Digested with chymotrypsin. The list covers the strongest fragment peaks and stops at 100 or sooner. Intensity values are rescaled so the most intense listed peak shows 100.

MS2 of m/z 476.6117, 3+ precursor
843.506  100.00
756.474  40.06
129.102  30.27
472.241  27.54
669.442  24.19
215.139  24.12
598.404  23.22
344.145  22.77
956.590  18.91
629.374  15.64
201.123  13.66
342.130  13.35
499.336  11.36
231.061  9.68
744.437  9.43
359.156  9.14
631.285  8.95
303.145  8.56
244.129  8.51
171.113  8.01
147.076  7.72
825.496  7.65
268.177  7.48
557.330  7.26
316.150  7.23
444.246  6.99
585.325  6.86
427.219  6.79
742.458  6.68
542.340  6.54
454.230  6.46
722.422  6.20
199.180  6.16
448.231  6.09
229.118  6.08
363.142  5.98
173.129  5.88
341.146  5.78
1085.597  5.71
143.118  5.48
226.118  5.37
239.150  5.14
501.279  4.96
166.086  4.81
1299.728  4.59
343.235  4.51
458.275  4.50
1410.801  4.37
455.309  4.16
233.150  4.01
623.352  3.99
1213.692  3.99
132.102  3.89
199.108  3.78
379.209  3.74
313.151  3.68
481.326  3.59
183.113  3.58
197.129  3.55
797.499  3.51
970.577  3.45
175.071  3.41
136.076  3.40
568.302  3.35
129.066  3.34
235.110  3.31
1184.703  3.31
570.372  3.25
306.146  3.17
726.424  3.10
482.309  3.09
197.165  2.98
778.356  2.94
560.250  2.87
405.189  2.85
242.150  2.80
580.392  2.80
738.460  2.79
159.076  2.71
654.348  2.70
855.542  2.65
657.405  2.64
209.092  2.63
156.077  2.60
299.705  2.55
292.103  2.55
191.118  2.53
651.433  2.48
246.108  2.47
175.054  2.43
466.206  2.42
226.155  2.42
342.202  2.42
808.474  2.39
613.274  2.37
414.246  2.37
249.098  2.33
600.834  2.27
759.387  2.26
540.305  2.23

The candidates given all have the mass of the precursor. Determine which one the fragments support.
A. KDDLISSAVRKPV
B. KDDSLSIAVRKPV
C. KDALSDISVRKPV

Answer: A, KDDLISSAVRKPV. Count of matched b and y ions: 18 for A, 13 for B and 11 for C.

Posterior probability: 0.99
Annotated peaks: y2 215.139, y3 343.235, y4 499.336, y5 598.404, y5^2 299.705, y6 669.442, y7 756.474, y8 843.506, y9 956.590, y11 1184.703, y12 1299.728, b2 244.129, b3 359.156, b4 472.241, b5 585.325, b7 759.387, b10 1085.597, b11 1213.692, y2-H2O 197.129, y4-H2O 481.326, y4-NH3 482.309, y7-H2O 738.460, y8-H2O 825.496, b2-H2O 226.118, b3-H2O 341.146, b3-NH3 342.130, b4-H2O 454.230, b5-NH3 568.302, b6-H2O 654.348, a4 444.246, a5 557.330, int. AV-CO 143.118, int. SS-CO 147.076, int. SA 159.076, int. AV 171.113, int. IS-CO 173.129, int. SS 175.071, int. IS-H2O 183.113, int. IS 201.123, int. KP 226.155, int. DL 229.118, int. DD 231.061, int. SSA 246.108, int. DLI 342.202, int. DDL 344.145, int. SAVR 414.246, int. AVRK 455.309